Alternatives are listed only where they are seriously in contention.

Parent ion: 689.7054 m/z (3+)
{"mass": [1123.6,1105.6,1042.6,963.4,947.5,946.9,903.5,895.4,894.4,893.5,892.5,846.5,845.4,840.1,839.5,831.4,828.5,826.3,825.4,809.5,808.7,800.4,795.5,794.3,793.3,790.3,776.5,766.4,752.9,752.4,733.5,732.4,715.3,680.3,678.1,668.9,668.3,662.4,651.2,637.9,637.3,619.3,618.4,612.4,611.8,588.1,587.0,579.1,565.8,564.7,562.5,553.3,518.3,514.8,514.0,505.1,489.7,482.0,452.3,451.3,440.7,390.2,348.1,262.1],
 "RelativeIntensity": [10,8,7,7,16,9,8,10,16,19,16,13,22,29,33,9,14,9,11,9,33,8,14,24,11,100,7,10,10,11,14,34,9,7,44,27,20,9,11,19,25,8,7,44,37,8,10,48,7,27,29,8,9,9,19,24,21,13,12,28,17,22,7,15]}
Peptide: (+304.21)-GGVTFLEDVLNEVQSR (prob. 90%)
Precursor error: -1.2 ppm
Bonds covered: 12 of 15
Taxon: Mus musculus
Precursor neutral mass: 2066.094 Da
Stretches of unproven order: G1-G2, L6-D8
Peak identities: 262.1 (y2), 390.2 (y3), 518.3 (b3), 553.3 (b8-H2O++), 562.5 (b8++), 611.8 (b9++), 618.4 (y5), 619.3 (b4), 651.2 (y11++), 668.3 (b10++), 732.4 (y6), 733.5 (y6 13C), 766.4 (b5), 790.3 (b12++), 825.4 (y14++), 828.5 (y7-NH3), 839.5 (b13++), 845.4 (y7), 846.5 (y7 13C), 903.5 (b14++), 946.9 (b15++), 1042.6 (y9-NH3), 1105.6 (b8-H2O), 1123.6 (b8)

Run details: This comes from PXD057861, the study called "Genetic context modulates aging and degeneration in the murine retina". The sample was taken from Mus musculus. Conditions of this sample: material: retina; mixed conditions: nine mouse strains at 4, 12 and 18 months, both sexes, plus pooled carrier channel. The protease used was trypsin. Fragmentation by CID; spectra measured on Orbitrap Eclipse. Fragment m/z values are accurate only to about 0.5.